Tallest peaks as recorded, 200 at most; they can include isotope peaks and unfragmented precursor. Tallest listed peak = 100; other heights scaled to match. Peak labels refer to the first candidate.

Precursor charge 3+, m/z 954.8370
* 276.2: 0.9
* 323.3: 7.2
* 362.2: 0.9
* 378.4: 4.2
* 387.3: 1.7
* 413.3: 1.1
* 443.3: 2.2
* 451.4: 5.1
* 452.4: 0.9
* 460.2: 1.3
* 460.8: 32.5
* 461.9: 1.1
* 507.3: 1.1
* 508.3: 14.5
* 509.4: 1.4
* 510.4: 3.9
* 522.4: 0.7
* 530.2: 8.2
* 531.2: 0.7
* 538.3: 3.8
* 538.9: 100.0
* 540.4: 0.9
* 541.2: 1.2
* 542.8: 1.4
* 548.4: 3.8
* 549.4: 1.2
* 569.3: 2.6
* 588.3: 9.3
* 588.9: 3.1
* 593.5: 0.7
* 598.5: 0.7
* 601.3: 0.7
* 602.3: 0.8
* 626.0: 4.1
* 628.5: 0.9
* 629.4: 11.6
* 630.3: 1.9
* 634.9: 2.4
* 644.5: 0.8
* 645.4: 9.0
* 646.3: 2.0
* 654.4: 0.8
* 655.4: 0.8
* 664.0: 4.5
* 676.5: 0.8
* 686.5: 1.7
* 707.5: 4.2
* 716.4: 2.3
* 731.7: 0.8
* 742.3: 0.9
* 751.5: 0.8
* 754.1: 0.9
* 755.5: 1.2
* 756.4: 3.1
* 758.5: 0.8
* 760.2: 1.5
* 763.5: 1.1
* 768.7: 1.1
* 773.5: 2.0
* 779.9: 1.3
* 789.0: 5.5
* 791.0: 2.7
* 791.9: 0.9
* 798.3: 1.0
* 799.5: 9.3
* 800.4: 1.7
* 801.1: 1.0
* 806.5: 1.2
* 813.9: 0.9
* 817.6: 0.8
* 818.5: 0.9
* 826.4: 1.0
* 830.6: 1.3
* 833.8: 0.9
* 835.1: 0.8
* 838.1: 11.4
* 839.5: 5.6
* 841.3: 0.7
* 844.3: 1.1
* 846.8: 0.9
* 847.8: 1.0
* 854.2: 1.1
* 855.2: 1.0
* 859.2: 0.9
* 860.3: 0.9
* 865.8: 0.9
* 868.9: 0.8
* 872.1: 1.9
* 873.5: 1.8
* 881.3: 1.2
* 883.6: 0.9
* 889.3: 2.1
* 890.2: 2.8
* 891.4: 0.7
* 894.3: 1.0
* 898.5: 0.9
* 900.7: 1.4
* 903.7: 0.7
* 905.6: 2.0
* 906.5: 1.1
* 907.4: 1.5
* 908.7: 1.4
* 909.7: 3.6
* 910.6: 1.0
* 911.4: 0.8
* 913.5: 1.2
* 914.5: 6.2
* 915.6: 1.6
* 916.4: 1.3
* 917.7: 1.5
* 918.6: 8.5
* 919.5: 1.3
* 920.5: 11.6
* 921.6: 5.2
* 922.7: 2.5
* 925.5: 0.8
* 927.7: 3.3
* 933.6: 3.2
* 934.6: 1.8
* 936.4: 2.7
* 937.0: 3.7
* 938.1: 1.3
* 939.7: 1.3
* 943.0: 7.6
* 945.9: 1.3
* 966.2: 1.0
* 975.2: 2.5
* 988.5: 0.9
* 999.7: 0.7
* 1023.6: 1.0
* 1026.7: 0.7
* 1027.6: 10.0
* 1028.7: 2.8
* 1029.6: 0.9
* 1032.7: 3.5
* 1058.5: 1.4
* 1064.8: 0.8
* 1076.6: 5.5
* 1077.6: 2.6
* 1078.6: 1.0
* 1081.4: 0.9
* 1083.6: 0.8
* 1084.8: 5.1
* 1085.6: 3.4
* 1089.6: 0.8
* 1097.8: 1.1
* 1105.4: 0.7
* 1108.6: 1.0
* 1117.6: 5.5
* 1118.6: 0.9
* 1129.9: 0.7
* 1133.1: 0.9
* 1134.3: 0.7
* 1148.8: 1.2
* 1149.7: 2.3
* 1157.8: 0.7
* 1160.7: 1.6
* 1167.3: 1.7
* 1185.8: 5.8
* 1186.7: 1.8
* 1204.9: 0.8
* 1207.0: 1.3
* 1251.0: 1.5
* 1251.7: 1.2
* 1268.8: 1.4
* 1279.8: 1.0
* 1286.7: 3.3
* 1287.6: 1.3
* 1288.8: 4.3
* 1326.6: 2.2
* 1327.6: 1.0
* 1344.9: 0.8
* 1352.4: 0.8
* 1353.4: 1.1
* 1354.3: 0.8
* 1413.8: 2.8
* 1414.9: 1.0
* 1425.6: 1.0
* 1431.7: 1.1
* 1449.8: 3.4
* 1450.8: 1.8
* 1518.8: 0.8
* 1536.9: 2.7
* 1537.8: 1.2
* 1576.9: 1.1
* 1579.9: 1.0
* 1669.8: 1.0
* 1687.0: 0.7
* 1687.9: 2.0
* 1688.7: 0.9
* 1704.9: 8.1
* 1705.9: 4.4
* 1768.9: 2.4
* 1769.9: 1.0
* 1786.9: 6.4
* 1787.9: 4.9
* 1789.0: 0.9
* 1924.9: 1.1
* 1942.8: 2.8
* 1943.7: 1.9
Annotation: y3^2 = 323.3, y1 = 451.4, y1 isotope = 452.4, y5^2 = 460.8, y2 = 508.3, y2 isotope = 509.4, y6^2 = 510.4, b3 = 530.2, b3 isotope = 531.2, y7^2 = 538.9, y8^2 or y13-NH3^3 = 588.3, b4 = 629.4, b4 isotope = 630.3, b11-H2O^2 = 634.9, y3 = 645.4, y3 isotope = 646.3, y9^2 = 664.0, y10^2 = 707.5, b12-H2O^2 = 716.4, y4-NH3 = 756.4, y11^2 = 789.0, b6 = 799.5, b6 isotope = 800.4, y12^2 = 839.5, y13^2 = 890.2, b7 = 914.5, b7 isotope = 915.6, y14^2 = 918.6, y5 = 920.5, y5 isotope = 921.6, y15^2 = 975.2, b8 = 1027.6, b8 isotope = 1028.7, y16^2 = 1032.7, y7 = 1076.6, y7 isotope = 1077.6, b9 = 1084.8, y18^2 = 1117.6, b10 = 1185.8, b10 isotope = 1186.7, b11 = 1286.7, b11 isotope = 1287.6, y9 = 1326.6, y9 isotope = 1327.6, y10 = 1413.8, y10 isotope = 1414.9, b12 = 1449.8, b12 isotope = 1450.8, b13 = 1536.9, b13 isotope = 1537.8, b15-H2O = 1768.9, b15-H2O isotope = 1769.9, b15 = 1786.9, b15 isotope = 1787.9
Top hit: [TMTpro]-GPAVGIDLGTTYSC[Trioxidation]VGVFQHGK[TMTpro]
Assignment confidence: good, 90%
Runners-up: none
Modifications: a TMTpro tag on the N-terminus, trioxidation on C14 and a TMTpro tag on K22
Elemental formula: C114[13C]14H202N28[15N]4O39S
Monoisotopic mass: 2861.4879 Da
Error: +0.5 ppm
Share of listed intensity explained: 62%
Bond coverage: 16 of 21
Neutral mass: 2861.489 Da
Residues whose order the peaks leave open: G1-A3, G5-I6, C14-V15, F18-Q19

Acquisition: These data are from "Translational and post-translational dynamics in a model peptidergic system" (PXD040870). The sample was prepared from Rattus norvegicus. Experimental condition: strain: Sprague Dawley; material: supraoptic nucleus (neuronal cell bodies); group: treatments mixed within TMT plex: control and 48 h water deprivation; fraction: 13. Proteins were proteolysed with trypsin. The instrument in this experiment was Orbitrap Fusion Lumos; ions were fragmented by CID. MS2 resolution: low (0.5 m/z tolerance).